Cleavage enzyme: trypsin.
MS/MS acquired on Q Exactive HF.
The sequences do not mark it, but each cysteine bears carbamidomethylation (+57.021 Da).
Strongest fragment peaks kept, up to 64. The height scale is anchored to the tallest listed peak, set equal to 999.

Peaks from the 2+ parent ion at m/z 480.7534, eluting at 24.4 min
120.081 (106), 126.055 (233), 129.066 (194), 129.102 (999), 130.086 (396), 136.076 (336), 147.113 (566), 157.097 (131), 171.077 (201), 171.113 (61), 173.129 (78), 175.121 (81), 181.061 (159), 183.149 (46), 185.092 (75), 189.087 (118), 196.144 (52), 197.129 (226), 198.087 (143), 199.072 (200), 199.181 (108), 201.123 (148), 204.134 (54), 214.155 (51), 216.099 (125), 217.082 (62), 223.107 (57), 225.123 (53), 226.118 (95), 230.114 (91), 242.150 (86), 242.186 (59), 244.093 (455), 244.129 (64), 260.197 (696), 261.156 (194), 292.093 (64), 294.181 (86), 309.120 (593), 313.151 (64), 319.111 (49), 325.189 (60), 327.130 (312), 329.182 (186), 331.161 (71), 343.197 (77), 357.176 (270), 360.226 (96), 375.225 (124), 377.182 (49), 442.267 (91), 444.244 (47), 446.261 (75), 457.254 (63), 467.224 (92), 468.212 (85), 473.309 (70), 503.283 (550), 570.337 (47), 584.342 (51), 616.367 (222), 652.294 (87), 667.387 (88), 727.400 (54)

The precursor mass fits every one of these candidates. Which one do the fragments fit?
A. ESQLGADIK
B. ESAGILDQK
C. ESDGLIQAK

A fits best. Per candidate, the matched b and y ions number 7 for A, 4 for B and 2 for C.

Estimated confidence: 0.99
Identified fragments: y1 = 147.113; y2 = 260.197; y3 = 375.225; y4 = 446.261; y5 = 503.283; y6 = 616.367; b2 = 217.082; y1-H2O = 129.102; y1-NH3 = 130.086; y2-H2O = 242.186; y7-NH3 = 727.400; b2-H2O = 199.072; b3-H2O = 327.130; a2 = 189.087; int. LGA = 242.150; int. GAD = 244.093; int. SQL = 329.182; int. LGAD = 357.176